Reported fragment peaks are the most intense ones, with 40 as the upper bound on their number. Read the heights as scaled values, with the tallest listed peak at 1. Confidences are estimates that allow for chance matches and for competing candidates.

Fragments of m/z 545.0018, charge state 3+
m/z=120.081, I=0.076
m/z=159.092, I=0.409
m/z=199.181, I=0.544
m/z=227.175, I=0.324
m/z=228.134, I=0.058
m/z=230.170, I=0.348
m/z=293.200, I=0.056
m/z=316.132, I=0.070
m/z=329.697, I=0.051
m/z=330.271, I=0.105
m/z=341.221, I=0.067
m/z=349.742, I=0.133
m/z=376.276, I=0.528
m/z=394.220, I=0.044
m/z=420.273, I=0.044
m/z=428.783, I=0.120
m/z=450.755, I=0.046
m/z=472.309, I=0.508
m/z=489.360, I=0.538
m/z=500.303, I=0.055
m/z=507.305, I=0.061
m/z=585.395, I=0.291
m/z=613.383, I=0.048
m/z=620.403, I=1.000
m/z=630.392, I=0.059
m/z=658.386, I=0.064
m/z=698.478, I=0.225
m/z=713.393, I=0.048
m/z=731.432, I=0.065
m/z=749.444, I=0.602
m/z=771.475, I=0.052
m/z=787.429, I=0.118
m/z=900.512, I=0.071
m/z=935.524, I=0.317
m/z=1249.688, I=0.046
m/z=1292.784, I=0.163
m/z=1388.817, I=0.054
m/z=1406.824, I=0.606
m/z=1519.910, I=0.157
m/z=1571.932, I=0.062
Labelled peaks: 376.28 = y1 | 489.36 = y2 | 620.40 = y3 | 749.44 = y4 | 935.52 = y5 | 1292.78 = y6 | 1406.82 = y7 | 1519.91 = y8 | 227.18 = b2 | 341.22 = b3 | 698.48 = b4 | 349.74 = b4++ | 507.31 = b6++ | 731.43 = y4-H2O | 1388.82 = y7-H2O | 199.18 = a2 | 228.13 = int. LN | 316.13 = int. WE | 472.31 = int. NK(tmt) | 585.40 = int. LNK(tmt) | 658.39 = int. NK(tmt)W | 771.48 = int. LNK(tmt)W | 787.43 = int. NK(tmt)WE | 159.09 = W immonium | 230.17 = whole tag
Matches:
#1 ILNK(tmt)WEMLK(tmt) - confident, 99%
Formula: C71[13C]8H131N15[15N]2O17S
Calculated mass: 1631.9839 Da
Bonds covered: 8 of 8
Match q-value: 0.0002
Residues the ladder does not order: none

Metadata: Sample species: Mus musculus. Recorded for this sample: material: brain myelin; mixed conditions: wild type and FA2H knockout at 6, 13 and 17 months. Digestion enzyme: trypsin. The mass spectrometer used for acquisition was LTQ Orbitrap Velos. Multiply charged fragments may be listed at their singly charged m/z, since the data were charge-deconvoluted.